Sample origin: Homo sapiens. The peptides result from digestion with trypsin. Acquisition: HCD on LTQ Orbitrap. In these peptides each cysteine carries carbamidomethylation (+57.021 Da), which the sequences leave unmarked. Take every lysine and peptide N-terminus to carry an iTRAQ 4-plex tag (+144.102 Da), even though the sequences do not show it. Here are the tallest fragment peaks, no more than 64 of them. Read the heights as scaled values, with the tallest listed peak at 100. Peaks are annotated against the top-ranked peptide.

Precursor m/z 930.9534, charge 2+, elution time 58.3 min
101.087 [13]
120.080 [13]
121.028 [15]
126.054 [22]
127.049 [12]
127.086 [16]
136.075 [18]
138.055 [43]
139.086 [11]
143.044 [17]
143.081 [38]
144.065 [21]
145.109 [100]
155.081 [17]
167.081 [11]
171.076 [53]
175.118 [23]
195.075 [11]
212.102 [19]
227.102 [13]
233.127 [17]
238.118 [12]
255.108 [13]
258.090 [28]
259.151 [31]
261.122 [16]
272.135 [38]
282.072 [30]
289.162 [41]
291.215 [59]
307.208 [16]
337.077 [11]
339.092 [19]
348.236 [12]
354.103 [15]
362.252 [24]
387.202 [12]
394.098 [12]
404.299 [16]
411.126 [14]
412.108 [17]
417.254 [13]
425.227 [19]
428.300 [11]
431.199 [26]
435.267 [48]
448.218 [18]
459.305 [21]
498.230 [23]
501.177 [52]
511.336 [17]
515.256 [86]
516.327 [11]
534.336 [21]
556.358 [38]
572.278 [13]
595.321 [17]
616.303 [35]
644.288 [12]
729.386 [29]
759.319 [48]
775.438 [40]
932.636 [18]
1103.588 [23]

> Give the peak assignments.
ion	m/z
y1 +R	175.118
y2 +N	289.162
y4 +PE	515.256
y5 +T	616.303
y6 +L	729.386
b1 +N	259.151
b4 +PCQ	644.288
b5 +D	759.319
y2-NH3	272.135
internal PCQD	501.177
Y immonium	136.075
tag ion	145.109

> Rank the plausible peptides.
NPCQDPYILTPENR
Estimated probability: 99%

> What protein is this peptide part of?
EGF-containing fibulin-like extracellular matrix protein 1 (EFEMP1, Q12805), residues 363 to 376.

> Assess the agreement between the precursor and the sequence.
Using the theoretical m/z of 930.9552, one obtains an error of -1.9 ppm.